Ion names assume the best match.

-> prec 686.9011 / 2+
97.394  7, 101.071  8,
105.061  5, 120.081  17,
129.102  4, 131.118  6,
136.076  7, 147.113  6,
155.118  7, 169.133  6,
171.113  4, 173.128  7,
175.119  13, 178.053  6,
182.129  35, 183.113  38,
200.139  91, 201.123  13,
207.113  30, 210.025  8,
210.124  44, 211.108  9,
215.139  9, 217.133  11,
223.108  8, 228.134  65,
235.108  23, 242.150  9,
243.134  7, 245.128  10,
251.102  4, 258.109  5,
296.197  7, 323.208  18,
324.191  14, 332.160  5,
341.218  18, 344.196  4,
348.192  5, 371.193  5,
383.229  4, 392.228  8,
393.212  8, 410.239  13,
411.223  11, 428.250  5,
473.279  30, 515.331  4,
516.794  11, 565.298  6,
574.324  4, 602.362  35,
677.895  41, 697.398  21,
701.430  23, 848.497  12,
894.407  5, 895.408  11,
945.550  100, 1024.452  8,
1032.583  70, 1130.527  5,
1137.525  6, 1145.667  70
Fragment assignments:
175.12,y1
515.33,y4
602.36,y5
701.43,y6
848.50,y7
945.55,y8
473.28,y8++
1032.58,y9
516.79,y9++
1145.67,y10
228.13,b2
341.22,b3
428.25,b4
210.12,b2-H2O
211.11,b2-NH3
323.21,b3-H2O
324.19,b3-NH3
410.24,b4-H2O
411.22,b4-NH3
101.07,a1
200.14,a2
677.90,precursor-H2O++
173.13,internal-IS-CO
183.11,internal-IS-H2O
201.12,internal-IS
217.13,internal-PF-CO
245.13,internal-PF
332.16,internal-SPF
344.20,internal-PFV
120.08,imm(F)
Shortlist:
1. QVISPFVSQVIR (prob. 99%)
Formula: C63H105N17O17
Calculated mass: 1371.7874 Da
Precursor mass error: +0.2 ppm
Backbone bonds with an ion: 8 of 11
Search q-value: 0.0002
Protein: alpha-mannosidase (PLOB_00007217, A0ABN8QKX6)
Neutral mass: 1371.788 Da
Stretches of unproven order: Q1-V2, Q9-I11

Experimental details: The sample was sourced from Porites lobata. Reciprocal transplant experiment with lobe coral colonies from a polluted nearshore site and a less polluted offshore site, testing whether the populations are locally adapted. Fragments of three colonies per population were back- or cross-transplanted for 30 days (4 origin-by-site treatments) and the coral host proteome was compared. Experimental condition: material: coral fragment; extract: host S9 post-mitochondrial protein fraction, tryptic digest. Proteolytic enzyme: trypsin. Fragmentation by HCD; spectra measured on Q Exactive.